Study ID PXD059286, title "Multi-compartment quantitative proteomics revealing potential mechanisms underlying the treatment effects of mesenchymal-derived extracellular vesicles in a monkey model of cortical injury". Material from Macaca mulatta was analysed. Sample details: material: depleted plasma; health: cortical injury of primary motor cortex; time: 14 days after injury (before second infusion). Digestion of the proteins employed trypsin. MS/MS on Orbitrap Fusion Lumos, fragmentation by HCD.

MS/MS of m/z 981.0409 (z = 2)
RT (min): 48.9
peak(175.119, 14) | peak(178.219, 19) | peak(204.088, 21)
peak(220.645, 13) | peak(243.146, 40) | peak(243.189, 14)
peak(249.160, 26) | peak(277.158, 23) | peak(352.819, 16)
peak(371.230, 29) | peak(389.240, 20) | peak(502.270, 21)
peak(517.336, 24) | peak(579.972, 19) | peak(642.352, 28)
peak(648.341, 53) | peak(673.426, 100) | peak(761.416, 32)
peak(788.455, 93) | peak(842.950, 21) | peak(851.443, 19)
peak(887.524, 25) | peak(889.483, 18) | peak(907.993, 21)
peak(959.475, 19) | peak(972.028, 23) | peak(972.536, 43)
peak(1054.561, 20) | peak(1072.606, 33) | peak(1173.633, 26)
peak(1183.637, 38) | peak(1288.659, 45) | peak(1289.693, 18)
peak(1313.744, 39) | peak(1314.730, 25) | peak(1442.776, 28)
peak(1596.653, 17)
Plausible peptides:
* YLNKEIQNAVNGVKEIK with an M+1 precursor, probability 85%
Modified residues: none | Theoretical neutral mass: 1959.0789 Da | Intensity explained: 40% | Observed mass: 1960.067 Da (M+1 peak)
Marked peaks:
* 673.426 = y6
* 648.341 = b5
* 972.536 = precursor-17^2 isotope
* 761.416 = b6
* 371.230 = y3-18
* 249.160 = a2
* 1173.633 = b10
* 517.336 = y4
* 972.028 = precursor-17^2
* 277.158 = b2
* 502.270 = b8^2
* 389.240 = y3
* 889.483 = b7